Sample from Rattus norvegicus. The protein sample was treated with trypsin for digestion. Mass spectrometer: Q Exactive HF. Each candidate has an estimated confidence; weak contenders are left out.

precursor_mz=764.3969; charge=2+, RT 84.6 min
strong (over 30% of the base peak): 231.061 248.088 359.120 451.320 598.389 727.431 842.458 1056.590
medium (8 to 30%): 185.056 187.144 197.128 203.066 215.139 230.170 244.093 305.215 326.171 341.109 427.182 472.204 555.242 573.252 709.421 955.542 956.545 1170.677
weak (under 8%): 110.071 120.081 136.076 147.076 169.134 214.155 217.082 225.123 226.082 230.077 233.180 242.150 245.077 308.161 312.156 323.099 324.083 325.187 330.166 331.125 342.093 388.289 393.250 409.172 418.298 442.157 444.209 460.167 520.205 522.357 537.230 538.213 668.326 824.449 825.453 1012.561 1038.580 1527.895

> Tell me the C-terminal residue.
Residue: lysine (K).

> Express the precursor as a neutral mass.
M = (m/z − 1.00728) × 2 = 1526.779 Da.

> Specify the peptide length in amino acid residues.
A total of 10 residues.

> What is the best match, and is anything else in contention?
DDQITLDEFK[TMTpro]
Conf.: confident, 99%
Other possibilities: none

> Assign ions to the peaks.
[(842.458, "y4"), (359.120, "b3"), (451.320, "y1"), (1056.590, "y6"), (598.389, "y2"), (727.431, "y3"), (231.061, "b2"), (955.542, "y5"), (555.242, "b5-18"), (709.421, "y3-18"), (472.204, "b4"), (203.066, "a2"), (244.093, "DQ internal"), (573.252, "b5"), (341.109, "b3-18"), (215.139, "IT internal"), (305.215, "whole tag"), (187.144, "IT-28 internal"), (197.128, "IT-18 internal"), (1038.580, "y6-18"), (444.209, "a4"), (331.125, "a3"), (330.166, "TLD internal"), (214.155, "QI-28 internal"), (120.081, "Imm-F"), (342.093, "b3-17"), (312.156, "TLD-18 internal"), (668.326, "b6-18"), (245.077, "DE internal"), (824.449, "y4-18"), (242.150, "QI internal"), (217.082, "DE-28 internal")]

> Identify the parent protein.
Visinin-like protein 1 (Vsnl1, P62762), residues 163 to 172.

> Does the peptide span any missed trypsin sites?
No.